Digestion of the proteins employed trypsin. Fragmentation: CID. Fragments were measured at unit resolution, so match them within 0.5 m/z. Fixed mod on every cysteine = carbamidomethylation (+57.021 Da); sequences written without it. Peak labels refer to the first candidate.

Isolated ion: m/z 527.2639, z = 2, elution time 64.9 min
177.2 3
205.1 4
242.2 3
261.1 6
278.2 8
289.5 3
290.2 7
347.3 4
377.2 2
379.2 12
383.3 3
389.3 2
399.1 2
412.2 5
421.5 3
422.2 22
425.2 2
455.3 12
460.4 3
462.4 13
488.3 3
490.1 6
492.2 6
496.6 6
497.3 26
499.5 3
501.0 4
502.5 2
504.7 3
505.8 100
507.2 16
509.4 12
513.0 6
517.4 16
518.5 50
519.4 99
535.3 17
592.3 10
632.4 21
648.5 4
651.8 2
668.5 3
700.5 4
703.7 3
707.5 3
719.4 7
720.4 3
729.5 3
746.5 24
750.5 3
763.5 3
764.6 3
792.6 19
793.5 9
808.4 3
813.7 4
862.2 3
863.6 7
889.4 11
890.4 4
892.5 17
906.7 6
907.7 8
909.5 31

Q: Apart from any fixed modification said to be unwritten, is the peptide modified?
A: Yes, report carbamylation on the N-terminus.

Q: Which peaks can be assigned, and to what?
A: 347.3 = y3 +TVK, 462.4 = y4 +D, 519.4 = y5 +G, 632.4 = y6 +I, 746.5 = y7 +N, 909.5 = y8 +Y, 455.3 = y8^2+, 422.2 = b3 +[Carbamyl]-TYN, 535.3 = b4 +I, 592.3 = b5 +G, 707.5 = b6 +D, 808.4 = b7 +T, 729.5 = y7-NH3, 892.5 = y8-NH3, 290.2 = b2-H2O, 517.4 = b4-H2O, 889.4 = b8-H2O, 518.5 = precursor-H2O^2+

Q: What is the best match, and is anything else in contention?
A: [Carbamyl]-TYNIGDTVK (high, 90%)

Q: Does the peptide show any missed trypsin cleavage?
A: No missed cleavages.

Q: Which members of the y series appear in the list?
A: y3, y4, y5, y6, y7 and y8.

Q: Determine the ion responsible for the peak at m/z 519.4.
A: At m/z 519.4: y5, corresponding to the last 5 residues (GDTVK), charge 1+.

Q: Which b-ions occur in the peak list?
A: b3, b4, b5, b6 and b7.